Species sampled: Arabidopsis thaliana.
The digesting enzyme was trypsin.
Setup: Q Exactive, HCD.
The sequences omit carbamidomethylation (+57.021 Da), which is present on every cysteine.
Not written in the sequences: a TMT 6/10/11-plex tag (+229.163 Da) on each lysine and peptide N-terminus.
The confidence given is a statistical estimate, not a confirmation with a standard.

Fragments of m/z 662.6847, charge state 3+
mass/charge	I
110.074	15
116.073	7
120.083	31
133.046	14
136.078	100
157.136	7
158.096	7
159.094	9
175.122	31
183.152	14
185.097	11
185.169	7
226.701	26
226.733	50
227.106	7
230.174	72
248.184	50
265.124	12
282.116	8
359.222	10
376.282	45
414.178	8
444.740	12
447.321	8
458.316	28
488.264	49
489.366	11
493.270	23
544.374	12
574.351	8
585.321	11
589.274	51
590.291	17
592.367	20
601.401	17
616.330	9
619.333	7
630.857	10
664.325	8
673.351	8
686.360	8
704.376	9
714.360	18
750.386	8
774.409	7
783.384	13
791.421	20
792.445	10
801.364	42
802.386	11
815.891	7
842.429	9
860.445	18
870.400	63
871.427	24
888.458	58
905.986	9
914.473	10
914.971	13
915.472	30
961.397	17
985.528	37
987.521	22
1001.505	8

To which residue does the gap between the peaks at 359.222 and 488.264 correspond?
The two peaks differ by 129.042; this matches glutamate (E), residue mass 129.043.

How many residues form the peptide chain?
The peptide has 16 residues.

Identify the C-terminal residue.
R = arginine.

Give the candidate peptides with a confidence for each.
EEPESSLPPSMDGLLR
Estimated confidence: 0.99

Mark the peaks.
  158.096 y1-NH3
  175.122 y1
  230.174 intact tag
  359.222 b1
  444.740 y8^2+
  458.316 y4
  488.264 b2
  493.270 y9^2+
  585.321 b3
  686.360 a4
  704.376 y6
  714.360 b4
  774.409 y7-NH3
  783.384 b5-H2O
  791.421 y7
  870.400 b6-H2O
  888.458 y8
  985.528 y9
  1001.505 b7

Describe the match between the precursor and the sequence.
Error in ppm: +17.3 (calculated m/z 662.6732).

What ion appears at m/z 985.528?
m/z 985.528: y9, the last 9 residues (PPSMDGLLR), charge 1+.